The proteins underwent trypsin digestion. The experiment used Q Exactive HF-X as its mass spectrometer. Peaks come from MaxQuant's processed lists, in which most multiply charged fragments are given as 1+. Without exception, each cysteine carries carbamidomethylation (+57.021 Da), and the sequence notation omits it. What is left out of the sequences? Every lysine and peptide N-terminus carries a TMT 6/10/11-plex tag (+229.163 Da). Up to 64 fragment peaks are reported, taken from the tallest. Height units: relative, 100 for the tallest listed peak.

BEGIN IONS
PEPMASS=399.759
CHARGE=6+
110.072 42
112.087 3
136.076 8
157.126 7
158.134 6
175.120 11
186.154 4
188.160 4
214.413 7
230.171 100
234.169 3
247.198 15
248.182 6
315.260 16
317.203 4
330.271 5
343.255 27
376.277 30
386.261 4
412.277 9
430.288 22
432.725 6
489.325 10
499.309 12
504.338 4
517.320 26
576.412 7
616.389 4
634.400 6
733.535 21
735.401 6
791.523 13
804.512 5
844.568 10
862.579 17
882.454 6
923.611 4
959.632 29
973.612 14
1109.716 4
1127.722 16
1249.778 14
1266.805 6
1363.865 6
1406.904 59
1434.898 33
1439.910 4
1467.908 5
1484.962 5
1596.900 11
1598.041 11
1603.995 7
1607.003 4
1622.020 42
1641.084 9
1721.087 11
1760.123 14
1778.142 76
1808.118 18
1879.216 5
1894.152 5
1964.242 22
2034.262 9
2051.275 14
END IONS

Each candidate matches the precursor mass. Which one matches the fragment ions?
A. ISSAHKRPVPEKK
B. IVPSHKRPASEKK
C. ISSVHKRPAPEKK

The answer is C.

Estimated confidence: secure, 99%
Annotated peaks:
m/z 110.07: immonium H
m/z 112.09: immonium R-NH3
m/z 230.17: intact tag
m/z 315.26: a1
m/z 343.26: b1
m/z 376.28: y1
m/z 412.28: b2-H2O
m/z 430.29: b2
m/z 489.33: a3
m/z 499.31: b3-H2O
m/z 517.32: b3
m/z 616.39: b4
m/z 733.54: y2
m/z 844.57: y3-H2O
m/z 862.58: y3
m/z 959.63: y4
m/z 973.61: y11-H2O(2+)
m/z 1109.72: y6-H2O
m/z 1127.72: y6
m/z 1249.78: b7-NH3
m/z 1266.81: b7
m/z 1363.87: b8
m/z 1406.90: a9
m/z 1434.90: b9
m/z 1641.08: y8
m/z 1760.12: y9-H2O
m/z 1778.14: y9
m/z 1964.24: y11
m/z 2034.26: y12-NH3
m/z 2051.28: y12